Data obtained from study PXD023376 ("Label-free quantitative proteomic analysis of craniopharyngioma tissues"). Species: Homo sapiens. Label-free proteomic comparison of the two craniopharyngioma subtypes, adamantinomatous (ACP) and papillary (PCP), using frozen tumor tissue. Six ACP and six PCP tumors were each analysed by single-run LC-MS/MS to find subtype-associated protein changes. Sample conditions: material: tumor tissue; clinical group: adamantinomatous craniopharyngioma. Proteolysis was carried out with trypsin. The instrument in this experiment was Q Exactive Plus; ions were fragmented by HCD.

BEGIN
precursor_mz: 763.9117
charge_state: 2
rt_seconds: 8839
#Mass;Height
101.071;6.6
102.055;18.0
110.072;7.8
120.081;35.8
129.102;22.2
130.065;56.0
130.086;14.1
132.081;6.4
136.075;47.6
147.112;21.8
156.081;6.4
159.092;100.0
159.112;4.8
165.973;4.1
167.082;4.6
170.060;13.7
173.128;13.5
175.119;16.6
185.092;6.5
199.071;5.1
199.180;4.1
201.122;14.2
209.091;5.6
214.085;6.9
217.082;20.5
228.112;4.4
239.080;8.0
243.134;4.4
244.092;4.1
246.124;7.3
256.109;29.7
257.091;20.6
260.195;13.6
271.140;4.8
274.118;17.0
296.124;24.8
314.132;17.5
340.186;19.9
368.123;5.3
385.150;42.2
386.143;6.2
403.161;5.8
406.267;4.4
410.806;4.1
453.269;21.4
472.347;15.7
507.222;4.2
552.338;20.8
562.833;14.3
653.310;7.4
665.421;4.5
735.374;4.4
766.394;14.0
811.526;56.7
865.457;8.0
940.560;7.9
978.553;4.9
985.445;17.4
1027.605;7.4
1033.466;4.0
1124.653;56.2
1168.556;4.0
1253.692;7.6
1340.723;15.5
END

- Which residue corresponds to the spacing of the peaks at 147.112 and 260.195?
  Delta = 113.083; match: leucine or isoleucine (L/I) (residue mass 113.084).

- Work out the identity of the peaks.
  147.112: y1 +K
260.195: y2 +I
472.347: y4 +LV
811.526: y7 +PLE
406.267: y7++
940.560: y8 +E
1027.605: y9 +S
1124.653: y10 +P
562.833: y10++
1253.692: y11 +E
1340.723: y12 +S
274.118: b2 +WS
403.161: b3 +E
1168.556: b10
129.102: y1-H2O
130.086: y1-NH3
256.109: b2-H2O
385.150: b3-H2O
246.124: a2
167.082: int. PS-H2O
185.092: int. PS
199.071: int. SE-H2O
217.082: int. SE
243.134: int. LE
296.124: int. SEP-H2O
314.132: int. SEP
340.186: int. EPL
453.269: int. PLEL
552.338: int. PLELV
653.310: int. PSEPLE
665.421: int. PLELVI
102.055: imm. E
159.092: imm. W

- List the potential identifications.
  WSEPSEPLELVIK
Estimated probability: 0.99

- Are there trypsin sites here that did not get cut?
  No site was missed.

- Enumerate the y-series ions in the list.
  y1, y2, y4, y7, y8, y9, y10, y11 and y12.

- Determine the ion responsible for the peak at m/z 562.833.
  Ion y10++ is the peak at m/z 562.833: the last 10 residues (PSEPLELVIK), charge 2+.